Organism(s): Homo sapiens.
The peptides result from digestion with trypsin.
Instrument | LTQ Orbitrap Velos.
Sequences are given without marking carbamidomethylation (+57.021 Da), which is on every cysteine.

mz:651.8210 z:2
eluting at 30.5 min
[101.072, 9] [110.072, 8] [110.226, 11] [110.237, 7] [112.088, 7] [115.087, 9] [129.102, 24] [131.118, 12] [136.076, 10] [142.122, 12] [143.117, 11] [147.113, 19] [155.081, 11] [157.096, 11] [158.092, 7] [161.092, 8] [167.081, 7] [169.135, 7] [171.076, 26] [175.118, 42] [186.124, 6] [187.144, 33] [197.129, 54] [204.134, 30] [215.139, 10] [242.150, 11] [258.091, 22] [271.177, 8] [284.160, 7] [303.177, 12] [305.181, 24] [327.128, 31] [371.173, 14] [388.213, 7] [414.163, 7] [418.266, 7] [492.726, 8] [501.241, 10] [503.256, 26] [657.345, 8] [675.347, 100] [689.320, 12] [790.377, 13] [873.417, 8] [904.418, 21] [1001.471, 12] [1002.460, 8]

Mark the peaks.
* 129.102 = y1-H2O
* 147.113 = y1
* 186.124 = y2-H2O
* 187.144 = a2
* 197.129 = b2-H2O
* 204.134 = y2
* 215.139 = b2
* 258.091 = internal PC
* 284.160 = b3-H2O
* 305.181 = y3
* 327.128 = internal PND
* 371.173 = internal PCL
* 414.163 = internal SPND
* 418.266 = y4
* 492.726 = y9-NH3²⁺
* 501.241 = y9²⁺
* 675.347 = y6
* 790.377 = y7
* 904.418 = y8
* 1001.471 = y9

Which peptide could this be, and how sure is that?
ITSPNDPCLTGK (0.99)